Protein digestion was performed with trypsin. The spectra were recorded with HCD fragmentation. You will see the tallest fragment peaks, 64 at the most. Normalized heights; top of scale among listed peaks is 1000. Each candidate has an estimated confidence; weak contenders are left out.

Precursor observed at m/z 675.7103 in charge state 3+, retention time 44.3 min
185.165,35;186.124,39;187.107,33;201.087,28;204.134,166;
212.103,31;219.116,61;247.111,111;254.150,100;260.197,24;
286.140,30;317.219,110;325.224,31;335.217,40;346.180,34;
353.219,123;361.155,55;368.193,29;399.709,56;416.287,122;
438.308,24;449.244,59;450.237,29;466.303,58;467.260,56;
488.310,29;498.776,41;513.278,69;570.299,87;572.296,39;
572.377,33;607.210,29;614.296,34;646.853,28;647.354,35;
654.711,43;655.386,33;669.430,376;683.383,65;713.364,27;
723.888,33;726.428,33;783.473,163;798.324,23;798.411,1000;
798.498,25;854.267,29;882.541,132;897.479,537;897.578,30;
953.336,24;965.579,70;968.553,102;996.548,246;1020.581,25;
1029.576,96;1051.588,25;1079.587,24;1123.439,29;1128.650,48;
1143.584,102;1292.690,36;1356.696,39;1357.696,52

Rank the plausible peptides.
RGVAEGLDVVM[Oxidation]VNPGVVIGK - 0.99

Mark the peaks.
  186.124 y2-H2O
  187.107 y2-NH3
  201.087 internal-AE
  204.134 y2
  212.103 internal-NP
  219.116 internal-VM[Oxidation]-CO
  247.111 internal-VM[Oxidation]
  254.150 internal-PGV
  286.140 internal-GLD
  317.219 y3
  335.217 y7²⁺
  346.180 internal-VVM[Oxidation]
  353.219 internal-PGVV
  361.155 internal-M[Oxidation]VN
  368.193 internal-VNPG
  399.709 b8²⁺
  416.287 y4
  449.244 b9²⁺
  466.303 internal-PGVVI
  498.776 b10²⁺
  513.278 b5
  570.299 b6
  572.296 b11²⁺
  572.377 y6
  655.386 a7
  669.430 y7
  683.383 b7
  783.473 y8
  798.411 b8
  882.541 y9
  897.479 b9
  965.579 y10-CH4SO
  968.553 a10
  996.548 b10
  1029.576 y10
  1079.587 b11-CH4SO
  1128.650 y11
  1143.584 b11
  1292.690 b13-CH4SO
  1356.696 b13
  1357.696 b13+i

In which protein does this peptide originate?
Dihydroflavonol 4-reductase family (CT1931, Q8KB60), residues 163 to 182.

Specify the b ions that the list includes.
b5, b6, b7, b8, b9, b10, b11 and b13.

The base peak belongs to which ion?
Peak m/z 798.411 -> b8: the first 8 residues (RGVAEGLD), charge 1+.